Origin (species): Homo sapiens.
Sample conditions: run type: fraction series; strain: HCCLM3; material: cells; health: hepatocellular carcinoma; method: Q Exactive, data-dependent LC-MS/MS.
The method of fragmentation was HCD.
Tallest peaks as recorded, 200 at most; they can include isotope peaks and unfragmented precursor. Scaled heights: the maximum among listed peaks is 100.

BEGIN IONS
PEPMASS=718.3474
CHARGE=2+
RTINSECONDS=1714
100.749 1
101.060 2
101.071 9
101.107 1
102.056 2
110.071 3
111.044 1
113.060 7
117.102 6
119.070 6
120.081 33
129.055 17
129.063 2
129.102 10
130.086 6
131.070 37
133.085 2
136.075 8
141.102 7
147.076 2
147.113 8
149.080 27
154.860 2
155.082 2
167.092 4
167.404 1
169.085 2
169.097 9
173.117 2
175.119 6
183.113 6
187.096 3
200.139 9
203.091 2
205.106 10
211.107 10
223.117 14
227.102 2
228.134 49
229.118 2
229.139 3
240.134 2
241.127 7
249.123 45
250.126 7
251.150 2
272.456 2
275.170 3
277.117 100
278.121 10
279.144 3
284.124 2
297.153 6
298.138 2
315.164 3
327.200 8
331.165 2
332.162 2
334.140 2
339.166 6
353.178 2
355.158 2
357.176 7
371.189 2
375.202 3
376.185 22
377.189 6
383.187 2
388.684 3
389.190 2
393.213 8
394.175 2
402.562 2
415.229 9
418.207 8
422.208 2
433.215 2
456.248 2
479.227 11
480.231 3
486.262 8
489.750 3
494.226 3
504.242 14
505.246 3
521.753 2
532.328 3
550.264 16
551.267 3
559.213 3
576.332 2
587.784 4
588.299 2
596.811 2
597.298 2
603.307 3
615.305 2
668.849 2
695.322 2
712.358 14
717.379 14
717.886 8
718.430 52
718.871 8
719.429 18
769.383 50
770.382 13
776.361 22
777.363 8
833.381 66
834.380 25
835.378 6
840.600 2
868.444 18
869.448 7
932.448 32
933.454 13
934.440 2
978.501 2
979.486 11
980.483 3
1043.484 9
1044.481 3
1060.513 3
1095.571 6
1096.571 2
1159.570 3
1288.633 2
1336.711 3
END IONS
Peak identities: {"101.071": "immonium Q", "101.107": "immonium K", "102.056": "immonium E", "120.081": "immonium F", "129.102": "y1-H2O", "130.086": "y1-NH3", "147.113": "y1", "155.082": "internal GP", "200.139": "internal VQ-CO", "211.107": "internal EV-H2O", "227.102": "internal PE", "228.134": "internal VQ", "229.118": "internal EV", "229.139": "internal VQ isotope", "249.123": "a2", "250.126": "a2 isotope", "275.170": "y2", "277.117": "b2", "278.121": "b2 isotope", "284.124": "internal GPE", "298.138": "internal PEA", "327.200": "internal VQV", "339.166": "internal EVQ-H2O", "355.158": "internal GPEA", "357.176": "internal EVQ", "376.185": "b3", "377.189": "b3 isotope", "388.684": "y7++", "415.229": "y4-CH4SO", "422.208": "y3", "479.227": "y4", "480.231": "y4 isotope", "504.242": "b4", "505.246": "b4 isotope", "521.753": "y10-H2O++", "550.264": "y5", "551.267": "y5 isotope", "603.307": "b5", "615.305": "y6-CH4SO", "712.358": "y7-CH4SO", "769.383": "y8-CH4SO", "770.382": "y8-CH4SO isotope", "776.361": "y7", "777.363": "y7 isotope", "833.381": "y8", "834.380": "y8 isotope", "835.378": "y8 2nd isotope", "932.448": "y9", "933.454": "y9 isotope", "1043.484": "y10-NH3", "1044.481": "y10-NH3 isotope", "1060.513": "y10", "1095.571": "y11-CH4SO", "1096.571": "y11-CH4SO isotope", "1159.570": "y11", "1288.633": "y12"}
Ranking:
  FEVQVGPEAGM(ox)QK	0.99
Modifications: oxidation on M11 | Formula: C62H98N16O21S | Matched intensity: 62% | Bond coverage: 11 of 12 | Protein's organism: Homo sapiens